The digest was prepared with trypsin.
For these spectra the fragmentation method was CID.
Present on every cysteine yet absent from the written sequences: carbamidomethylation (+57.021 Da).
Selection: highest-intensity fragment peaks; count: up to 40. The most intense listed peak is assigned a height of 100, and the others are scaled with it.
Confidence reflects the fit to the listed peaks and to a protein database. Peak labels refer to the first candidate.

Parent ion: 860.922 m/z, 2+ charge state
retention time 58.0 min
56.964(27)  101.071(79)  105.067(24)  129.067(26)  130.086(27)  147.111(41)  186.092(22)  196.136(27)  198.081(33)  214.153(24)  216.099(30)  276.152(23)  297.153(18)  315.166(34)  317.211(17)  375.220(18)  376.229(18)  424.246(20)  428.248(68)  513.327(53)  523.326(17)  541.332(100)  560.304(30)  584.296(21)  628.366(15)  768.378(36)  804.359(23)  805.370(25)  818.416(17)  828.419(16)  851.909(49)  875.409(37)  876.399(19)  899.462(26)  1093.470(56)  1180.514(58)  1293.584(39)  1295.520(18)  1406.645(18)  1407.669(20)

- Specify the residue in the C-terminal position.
  K (lysine).

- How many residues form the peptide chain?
  The peptide has 16 residues.

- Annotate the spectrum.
  147.111 is y1 | 276.152 is y2 | 375.220 is y3 | 560.304 is y5 | 804.359 is y7 | 875.409 is y8 | 1093.470 is y10 | 1180.514 is y11 | 1293.584 is y12 | 315.166 is b3 | 428.248 is b4 | 541.332 is b5 | 628.366 is b6 | 130.086 is y1-NH3 | 297.153 is b3-H2O | 523.326 is b5-H2O | 828.419 is b8-H2O | 899.462 is b9-H2O | 851.909 is precursor-H2O²⁺ | 101.071 is Imm-Q

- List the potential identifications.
  VSQLLSSMADEGQVEK
Assignment confidence: near certain, 99%